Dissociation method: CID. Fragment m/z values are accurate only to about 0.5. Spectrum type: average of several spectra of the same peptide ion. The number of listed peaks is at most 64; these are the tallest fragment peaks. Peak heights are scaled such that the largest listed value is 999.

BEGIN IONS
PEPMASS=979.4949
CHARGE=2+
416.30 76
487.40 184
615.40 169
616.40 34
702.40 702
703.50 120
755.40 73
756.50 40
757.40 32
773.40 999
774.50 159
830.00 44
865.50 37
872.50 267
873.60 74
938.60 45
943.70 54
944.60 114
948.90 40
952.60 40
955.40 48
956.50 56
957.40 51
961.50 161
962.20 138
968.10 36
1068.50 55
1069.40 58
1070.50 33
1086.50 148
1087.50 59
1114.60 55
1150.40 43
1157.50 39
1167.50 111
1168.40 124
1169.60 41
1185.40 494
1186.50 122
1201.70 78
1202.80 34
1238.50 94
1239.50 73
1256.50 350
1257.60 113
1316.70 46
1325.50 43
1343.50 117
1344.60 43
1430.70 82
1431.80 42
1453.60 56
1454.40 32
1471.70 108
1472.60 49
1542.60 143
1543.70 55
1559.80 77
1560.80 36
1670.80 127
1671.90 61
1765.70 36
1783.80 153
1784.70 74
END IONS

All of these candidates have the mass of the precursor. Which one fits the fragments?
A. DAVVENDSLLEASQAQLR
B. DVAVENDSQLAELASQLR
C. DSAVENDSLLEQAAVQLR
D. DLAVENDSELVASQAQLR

(D)
How many b and y ions match? 14 for A, 6 for B, 5 for C and 22 for D.

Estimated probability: 0.99
Marked peaks:
- 416.30: y(3)
- 487.40: y(4)
- 615.40: y(5)
- 702.40: y(6)
- 773.40: y(7)
- 872.50: y(8)
- 1114.60: y(10)
- 1201.70: y(11)
- 1316.70: y(12)
- 1430.70: y(13)
- 1559.80: y(14)
- 830.00: y(15)²⁺
- 865.50: y(16)²⁺
- 1086.50: b(10)
- 1185.40: b(11)
- 1256.50: b(12)
- 1343.50: b(13)
- 1471.70: b(14)
- 1542.60: b(15)
- 1670.80: b(16)
- 1783.80: b(17)
- 755.40: y(7)-H2O
- 955.40: b(9)-H2O
- 956.50: b(9)-NH3
- 1068.50: b(10)-H2O
- 1069.40: b(10)-NH3
- 1167.50: b(11)-H2O
- 1168.40: b(11)-NH3
- 1238.50: b(12)-H2O
- 1453.60: b(14)-H2O
- 1157.50: a(11)
- 616.40: y(5) isotope
- 703.50: y(6) isotope
- 774.50: y(7) isotope
- 873.60: y(8) isotope
- 1070.50: b(10)-NH3 isotope
- 1087.50: b(10) isotope
- 1169.60: b(11)-NH3 isotope
- 1186.50: b(11) isotope
- 1202.80: y(11) isotope
- 1257.60: b(12) isotope
- 1344.60: b(13) isotope
- 1431.80: y(13) isotope
- 1454.40: b(14)-H2O isotope
- 1472.60: b(14) isotope
- 1543.70: b(15) isotope
- 1560.80: y(14) isotope
- 1671.90: b(16) isotope
- 1784.70: b(17) isotope